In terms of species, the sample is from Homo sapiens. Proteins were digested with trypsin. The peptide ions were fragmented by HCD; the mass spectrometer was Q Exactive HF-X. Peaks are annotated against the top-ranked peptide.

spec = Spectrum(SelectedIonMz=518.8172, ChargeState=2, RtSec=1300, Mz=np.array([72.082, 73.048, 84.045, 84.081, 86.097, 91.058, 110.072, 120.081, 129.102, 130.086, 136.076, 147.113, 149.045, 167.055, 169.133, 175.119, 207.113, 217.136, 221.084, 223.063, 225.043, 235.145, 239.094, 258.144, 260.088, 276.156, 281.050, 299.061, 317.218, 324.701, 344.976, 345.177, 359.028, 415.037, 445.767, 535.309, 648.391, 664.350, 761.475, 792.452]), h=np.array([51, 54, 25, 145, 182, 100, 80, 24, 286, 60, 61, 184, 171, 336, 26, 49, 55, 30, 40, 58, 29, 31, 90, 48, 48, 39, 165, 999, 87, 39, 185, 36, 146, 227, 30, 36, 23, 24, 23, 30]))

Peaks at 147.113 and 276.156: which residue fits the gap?
The spacing comes out at 129.043. That corresponds to glutamate (E), residue mass 129.043.

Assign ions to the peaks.
y1 (147.113), y2 (276.156), b4 (535.309), b5 (648.391), b5++ (324.701), b6 (761.475), b7++ (445.767), y1-H2O (129.102), y1-NH3 (130.086), y2-H2O (258.144), imm E-H2O (84.045), imm K-NH3 (84.081), imm L/I (86.097), imm H (110.072)

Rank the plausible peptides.
RLQHLLEK
ID confidence: 99%
Not ruled out: none

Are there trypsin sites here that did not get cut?
Number missed: 1, directly after R1.

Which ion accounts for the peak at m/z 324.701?
It is b5++ at m/z 324.701: the first 5 residues (RLQHL), charge 2+.

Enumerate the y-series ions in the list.
y1 and y2.

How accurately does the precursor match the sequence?
The calculated value is m/z 518.8167, and the resulting error is +0.9 ppm.